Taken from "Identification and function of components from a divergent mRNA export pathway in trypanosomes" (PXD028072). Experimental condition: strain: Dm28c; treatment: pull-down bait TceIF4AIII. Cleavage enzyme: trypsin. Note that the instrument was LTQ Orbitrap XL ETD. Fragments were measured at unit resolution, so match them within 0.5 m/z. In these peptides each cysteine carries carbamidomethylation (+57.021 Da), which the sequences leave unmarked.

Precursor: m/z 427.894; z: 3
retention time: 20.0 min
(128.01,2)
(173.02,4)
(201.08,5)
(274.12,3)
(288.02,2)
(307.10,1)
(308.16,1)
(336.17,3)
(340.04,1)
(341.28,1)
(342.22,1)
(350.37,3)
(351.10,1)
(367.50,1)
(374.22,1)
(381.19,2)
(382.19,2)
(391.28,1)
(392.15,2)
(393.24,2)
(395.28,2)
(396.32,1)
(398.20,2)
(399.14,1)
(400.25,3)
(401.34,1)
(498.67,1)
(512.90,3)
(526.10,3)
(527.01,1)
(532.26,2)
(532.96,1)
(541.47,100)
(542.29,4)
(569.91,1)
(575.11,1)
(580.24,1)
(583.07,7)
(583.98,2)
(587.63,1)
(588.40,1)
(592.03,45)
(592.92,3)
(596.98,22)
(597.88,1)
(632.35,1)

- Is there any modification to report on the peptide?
  None.

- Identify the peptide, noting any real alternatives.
  VTGYTKEEINK 98%

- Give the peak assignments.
  173.02 (a2); 201.08 (b2); 512.90 (y8^2+); 532.26 (y9-H2O^2+); 541.47 (y9^2+); 592.03 (y10^2+)

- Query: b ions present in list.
  b2.